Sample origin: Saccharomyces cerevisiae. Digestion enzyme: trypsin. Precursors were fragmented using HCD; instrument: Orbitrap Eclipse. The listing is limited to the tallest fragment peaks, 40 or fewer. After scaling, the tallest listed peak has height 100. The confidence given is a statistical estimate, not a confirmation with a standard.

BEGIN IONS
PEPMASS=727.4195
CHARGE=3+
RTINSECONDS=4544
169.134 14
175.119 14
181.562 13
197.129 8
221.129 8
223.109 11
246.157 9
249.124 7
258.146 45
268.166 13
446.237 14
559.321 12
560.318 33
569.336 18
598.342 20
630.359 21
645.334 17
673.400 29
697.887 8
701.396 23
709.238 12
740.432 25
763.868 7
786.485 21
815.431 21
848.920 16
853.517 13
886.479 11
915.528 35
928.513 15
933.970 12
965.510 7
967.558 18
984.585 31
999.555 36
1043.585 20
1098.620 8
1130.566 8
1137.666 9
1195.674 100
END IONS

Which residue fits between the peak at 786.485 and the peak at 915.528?
The difference is 129.043, which corresponds to glutamate (E), residue mass 129.043.

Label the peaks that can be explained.
y1 at 175.119, y5 at 560.318, b9^2 at 569.336, y10-H2O^2 at 598.342, y6 at 673.400, b11^2 at 697.887, b6 at 740.432, y7 at 786.485, b7 at 853.517, y8 at 915.528, b8 at 967.558, y9 at 1043.585, b9 at 1137.666, y10-H2O at 1195.674

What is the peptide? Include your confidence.
LREILDLNK[+42.0106]QELINASIR, very strong

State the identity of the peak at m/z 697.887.
The m/z 697.887 peak is b11^2, meaning the first 11 residues (LREILDLNKQE), charge 2+.

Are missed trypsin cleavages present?
missed=1; after R2.

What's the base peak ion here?
You are looking at y10-H2O at m/z 1195.674, which corresponds to the last 10 residues (KQELINASIR), charge 1+ after loss of water.